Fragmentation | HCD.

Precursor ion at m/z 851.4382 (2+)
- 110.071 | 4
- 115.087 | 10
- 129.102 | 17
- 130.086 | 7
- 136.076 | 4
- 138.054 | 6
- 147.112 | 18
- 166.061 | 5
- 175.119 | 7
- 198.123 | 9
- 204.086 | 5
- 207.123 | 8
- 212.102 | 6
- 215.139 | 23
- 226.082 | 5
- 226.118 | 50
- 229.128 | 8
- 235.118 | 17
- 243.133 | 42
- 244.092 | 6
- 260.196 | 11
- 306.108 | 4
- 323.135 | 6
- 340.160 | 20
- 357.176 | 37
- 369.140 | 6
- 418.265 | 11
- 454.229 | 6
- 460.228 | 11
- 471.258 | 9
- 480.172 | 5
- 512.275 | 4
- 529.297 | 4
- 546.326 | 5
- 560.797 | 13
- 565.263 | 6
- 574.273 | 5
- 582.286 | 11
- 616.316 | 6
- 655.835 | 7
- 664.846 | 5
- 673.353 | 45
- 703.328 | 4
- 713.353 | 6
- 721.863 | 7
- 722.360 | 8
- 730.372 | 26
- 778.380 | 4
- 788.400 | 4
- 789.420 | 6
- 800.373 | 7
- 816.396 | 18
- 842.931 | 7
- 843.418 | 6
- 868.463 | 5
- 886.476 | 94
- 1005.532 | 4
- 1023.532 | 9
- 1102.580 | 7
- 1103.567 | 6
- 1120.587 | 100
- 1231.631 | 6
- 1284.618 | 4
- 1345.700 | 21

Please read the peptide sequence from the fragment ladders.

Neutral precursor mass: 1700.862 Da, from m/z 851.4382 at charge 2+.

y ions read from the C-terminal end; the starting point is water plus a proton (19.018):
y1 147.112: +128.094 = K
y2 260.196: +113.084 = L/I
y4 418.265: +158.069 = maybe A + S, or G + T; order not shown
y5 546.326: +128.061 = Q
y7 789.420: +243.094 = maybe D + Q, or E + N, or G + W; order not shown
y8 886.476: +97.056 = P
y9 1023.532: +137.056 = H
y10 1120.587: +97.055 = P
y12 1345.700: +225.113 = maybe P + Q; order not shown
From the last y ion to the intact peptide (MH+): 356.17 = an unassigned stretch

The b ladder begins at 1.007 (a proton) and is read from the N-terminus:
b2 243.133: +242.126 = maybe E + L/I, or K + N; order not shown
b3 357.176: +114.043 = N
b4 454.229: +97.053 = P
b5 582.286: +128.057 = Q
b7 816.396: +234.110 = maybe A + Y, or F + S, or H + P; order not shown
b ion 1284.618: +468.222 = an unassigned stretch

These singly charged ions give only part of the sequence: [242.126]NPQPHP[243.094]Q[158.069]LK. Mass does not tell L from I, so L stands for either.

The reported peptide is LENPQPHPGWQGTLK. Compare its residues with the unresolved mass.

- LE: calculated 242.127, observed 242.126
- GW: calculated 243.101, observed 243.094
- GT: calculated 158.069, observed 158.069
Whole peptide: calculated 1700.863 Da, measured 1700.862.

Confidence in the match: 99%
Assignments: imm. H at 110.071, y1-H2O at 129.102, y1-NH3 at 130.086, y1 at 147.112, int(PQ-CO) at 198.123, int(PH-CO) at 207.123, int(NP) at 212.102, a2 at 215.139, int(EN-H2O) at 226.082, int(PQ) at 226.118, int(PH) at 235.118, b2 at 243.133, int(EN) at 244.092, y2 at 260.196, int(NPQ) at 340.160, b3 at 357.176, y4 at 418.265, b4 at 454.229, int(PQPH) at 460.228, y9 2+ at 512.275, y5-NH3 at 529.297, y5 at 546.326, y10 2+ at 560.797, b5-NH3 at 565.263, b5 at 582.286, y11-NH3 2+ at 616.316, y12-NH3 2+ at 664.846, y12 2+ at 673.353, int(PHPGWQ) at 703.328, y13-NH3 2+ at 721.863, y13-NH3 2+ 13C at 722.360, y13 2+ at 730.372, b14 2+ at 778.380, a7 at 788.400, y7 at 789.420, b7 at 816.396, p-NH3 2+ at 842.931, y8-H2O at 868.463, y8 at 886.476, y9-H2O at 1005.532, y9 at 1023.532, y10-H2O at 1102.580, y10-NH3 at 1103.567, y10 at 1120.587, y11-NH3 at 1231.631, b11 at 1284.618, y12 at 1345.700